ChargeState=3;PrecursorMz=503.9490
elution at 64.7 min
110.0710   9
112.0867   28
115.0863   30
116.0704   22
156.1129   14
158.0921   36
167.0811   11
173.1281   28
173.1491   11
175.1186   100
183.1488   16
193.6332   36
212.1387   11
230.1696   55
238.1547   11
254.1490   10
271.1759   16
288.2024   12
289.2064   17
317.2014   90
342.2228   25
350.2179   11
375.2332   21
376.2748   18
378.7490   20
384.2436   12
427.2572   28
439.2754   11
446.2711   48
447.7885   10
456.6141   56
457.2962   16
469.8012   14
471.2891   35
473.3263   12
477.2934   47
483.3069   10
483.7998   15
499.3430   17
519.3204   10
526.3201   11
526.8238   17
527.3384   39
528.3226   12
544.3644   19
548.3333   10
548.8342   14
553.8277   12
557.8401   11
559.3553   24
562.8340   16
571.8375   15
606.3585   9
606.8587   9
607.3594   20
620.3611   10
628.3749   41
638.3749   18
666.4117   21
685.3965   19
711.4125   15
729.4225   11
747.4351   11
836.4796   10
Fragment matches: 175.1186 [y1+ +R], 288.2024 [y2+ +L], 375.2332 [y3+ +S], 446.2711 [y4+ +A], 559.3553 [y5+ +L], 317.2014 [b1+ +(tmt)-S], 527.3384 [b3+ +PL], 342.2228 [b4++ +R], 158.0921 [y1-NH3+], 271.1759 [y2-NH3+], 628.3749 [y6-H3PO4+], 729.4225 [y7-H3PO4+], 548.3333 [y10-H3PO4++], 666.4117 [b4-NH3+], 427.2572 [b6-H3PO4++], 483.7998 [b7-H3PO4++], 519.3204 [b8-H3PO4++], 562.8340 [b9-H3PO4++], 289.2064 [a1+], 499.3430 [a3+], 471.2891 [prec-H3PO4+++], 112.0867 [imm R-NH3], 230.1696 [cleaved tag]
Peptide candidates:
1. (tmt)-SPLRTS(ph)LASLR | 0.90
2. (tmt)-SPLRT(ph)SLASLR | 0.10
Same sequence; the site is what is uncertain.
Modified residues: a TMT 6/10/11-plex tag on the N-terminus and phosphorylation on S6; Chemical formula: C59[13C]4H114N18[15N]O21P; Theoretical neutral mass: 1508.8279 Da; Precursor mass error: -1.8 ppm; Bond coverage: 8 of 10; Protein's organism: Homo sapiens; Precursor neutral mass: 1508.825 Da; Residues whose order the peaks leave open: P2-L3, T5-S6

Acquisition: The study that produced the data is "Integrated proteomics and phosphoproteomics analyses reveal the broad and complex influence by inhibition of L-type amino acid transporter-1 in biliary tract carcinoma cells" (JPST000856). This one is from Homo sapiens. Sample details: strain: HuCCT1; material: biliary tract cancer cells; extract: IMAC phosphopeptide enrichment. Digestion: trypsin. Source instrument: Q Exactive.